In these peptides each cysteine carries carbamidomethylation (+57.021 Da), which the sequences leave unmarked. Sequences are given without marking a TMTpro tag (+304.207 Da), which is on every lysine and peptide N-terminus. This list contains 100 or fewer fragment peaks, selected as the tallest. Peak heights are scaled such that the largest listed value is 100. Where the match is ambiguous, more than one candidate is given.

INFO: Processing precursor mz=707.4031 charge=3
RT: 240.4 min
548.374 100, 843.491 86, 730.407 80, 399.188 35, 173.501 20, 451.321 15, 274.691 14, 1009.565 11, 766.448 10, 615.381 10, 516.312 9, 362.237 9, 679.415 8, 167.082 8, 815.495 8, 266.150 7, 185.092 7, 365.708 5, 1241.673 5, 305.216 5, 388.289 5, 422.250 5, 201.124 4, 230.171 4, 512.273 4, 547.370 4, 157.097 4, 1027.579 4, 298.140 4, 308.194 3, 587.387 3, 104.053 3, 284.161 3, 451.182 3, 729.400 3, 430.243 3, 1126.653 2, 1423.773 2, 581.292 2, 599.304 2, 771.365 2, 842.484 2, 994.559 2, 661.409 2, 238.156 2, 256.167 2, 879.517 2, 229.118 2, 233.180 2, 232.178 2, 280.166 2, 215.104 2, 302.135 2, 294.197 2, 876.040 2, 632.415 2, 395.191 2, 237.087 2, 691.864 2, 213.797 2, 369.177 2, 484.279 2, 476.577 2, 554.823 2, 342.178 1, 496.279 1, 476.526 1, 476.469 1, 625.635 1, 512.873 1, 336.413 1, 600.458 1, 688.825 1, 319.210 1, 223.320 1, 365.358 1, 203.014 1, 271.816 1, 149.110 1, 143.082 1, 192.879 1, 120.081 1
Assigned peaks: 451.321 [y1 +K]; 548.374 [y2 +P]; 274.691 [y2++]; 679.415 [y3 +M]; 766.448 [y4 +S]; 994.559 [y6 +DL]; 362.237 [b1 +G]; 516.312 [b3 +PG]; 615.381 [b4 +V]; 730.407 [b5 +D]; 843.491 [b6 +L]; 1027.579 [b8 +PS]; 1126.653 [b9 +V]; 1241.673 [b10 +D]; 661.409 [y3-H2O]; 1009.565 [b8-H2O]; 1423.773 [b12-H2O]; 587.387 [a4]; 815.495 [a6]; 157.097 [internal GV]; 167.082 [internal PS-H2O]; 185.092 [internal PS]; 201.124 [internal LS]; 215.104 [internal VD]; 229.118 [internal DL]; 266.150 [internal PSV-H2O]; 284.161 [internal PSV]; 302.135 [internal SVD]; 369.177 [internal PGVD]; 399.188 [internal PSVD]; 512.273 [internal PSVDL]; 599.304 [internal PSVDLS]; 104.053 [imm(M)]; 305.216 [tag ion]
First choice: GPGVDLPSVDLSMPK [almost certain, 99%]
Modified residues: only the fixed ones; Molecular formula: C82[13C]14H160N18[15N]4O28S; Calculated mass: 2119.1844 Da; Share of listed intensity explained: 80%; Bond coverage: 12 of 14; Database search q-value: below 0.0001; Protein: AHNAK nucleoprotein (Ahnak, E9Q616); Position in protein: 5062-5076; Precursor neutral mass: 2119.187 Da

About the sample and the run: Organism(s): Mus musculus. Protease used: trypsin. These are HCD spectra acquired on Orbitrap Fusion.